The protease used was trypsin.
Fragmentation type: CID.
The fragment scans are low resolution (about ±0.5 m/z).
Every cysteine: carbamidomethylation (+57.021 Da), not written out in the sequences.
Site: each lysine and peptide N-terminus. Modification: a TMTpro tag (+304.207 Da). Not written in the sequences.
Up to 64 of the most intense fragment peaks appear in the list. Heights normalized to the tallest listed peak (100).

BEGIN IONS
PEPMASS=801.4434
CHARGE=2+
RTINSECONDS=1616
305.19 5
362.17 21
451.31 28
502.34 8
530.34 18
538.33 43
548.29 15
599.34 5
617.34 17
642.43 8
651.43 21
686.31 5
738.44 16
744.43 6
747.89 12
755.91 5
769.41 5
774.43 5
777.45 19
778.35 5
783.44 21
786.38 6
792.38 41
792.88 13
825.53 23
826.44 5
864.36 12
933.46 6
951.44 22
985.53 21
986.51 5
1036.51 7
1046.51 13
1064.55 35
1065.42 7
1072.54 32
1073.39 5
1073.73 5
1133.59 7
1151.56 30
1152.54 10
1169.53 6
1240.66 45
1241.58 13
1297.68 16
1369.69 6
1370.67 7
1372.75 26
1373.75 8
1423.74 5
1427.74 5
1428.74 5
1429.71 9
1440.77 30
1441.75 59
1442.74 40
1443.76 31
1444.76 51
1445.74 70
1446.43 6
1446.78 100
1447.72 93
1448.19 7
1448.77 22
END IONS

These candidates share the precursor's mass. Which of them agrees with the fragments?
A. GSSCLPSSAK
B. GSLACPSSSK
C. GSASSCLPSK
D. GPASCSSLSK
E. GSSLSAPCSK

The answer is GPASCSSLSK, option D.

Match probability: 99%
Fragment assignments: 451.31 -> y1; 538.33 -> y2; 651.43 -> y3; 738.44 -> y4; 825.53 -> y5; 985.53 -> y6; 1072.54 -> y7; 1240.66 -> y9; 362.17 -> b1; 530.34 -> b3; 617.34 -> b4; 777.45 -> b5; 864.36 -> b6; 951.44 -> b7; 1064.55 -> b8; 1151.56 -> b9; 599.34 -> b4-H2O; 933.46 -> b7-H2O; 1046.51 -> b8-H2O; 1133.59 -> b9-H2O; 502.34 -> a3; 1036.51 -> a8; 792.38 -> prec-H2O(2+); 778.35 -> b5 iso1; 826.44 -> y5 iso1; 986.51 -> y6 iso1; 1065.42 -> b8 iso1; 1073.39 -> y7 iso1; 1152.54 -> b9 iso1; 1241.58 -> y9 iso1